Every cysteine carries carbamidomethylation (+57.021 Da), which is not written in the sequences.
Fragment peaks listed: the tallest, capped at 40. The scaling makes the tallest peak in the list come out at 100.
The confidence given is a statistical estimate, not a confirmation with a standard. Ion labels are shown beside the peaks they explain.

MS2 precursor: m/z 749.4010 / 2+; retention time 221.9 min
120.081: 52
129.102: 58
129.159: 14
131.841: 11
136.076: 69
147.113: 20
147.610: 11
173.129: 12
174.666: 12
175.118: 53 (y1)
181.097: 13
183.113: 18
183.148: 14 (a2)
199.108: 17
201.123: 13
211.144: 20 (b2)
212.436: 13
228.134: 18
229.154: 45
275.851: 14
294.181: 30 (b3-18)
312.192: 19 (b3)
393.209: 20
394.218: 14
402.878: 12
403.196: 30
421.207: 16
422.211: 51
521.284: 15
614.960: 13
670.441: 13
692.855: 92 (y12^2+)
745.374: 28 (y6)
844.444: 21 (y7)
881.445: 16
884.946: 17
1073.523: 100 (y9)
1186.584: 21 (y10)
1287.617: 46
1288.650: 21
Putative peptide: LPTLNDVQEEALR
Match confidence: very high, 99%
PTMs: none | Elemental formula: C64H108N18O23 | Backbone bonds with an ion: 7 of 12 | Protein: RRM domain-containing protein (TRIADDRAFT_64128, B3S3J8) | Observed mass: 1496.787 Da

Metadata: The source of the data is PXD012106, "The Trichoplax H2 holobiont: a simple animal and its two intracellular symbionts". The sample originates from Trichoplax sp. H2. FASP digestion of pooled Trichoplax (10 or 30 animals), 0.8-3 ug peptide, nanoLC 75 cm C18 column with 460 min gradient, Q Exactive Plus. The sample: material: whole animals. Enzyme: trypsin. Method used for fragmentation: HCD.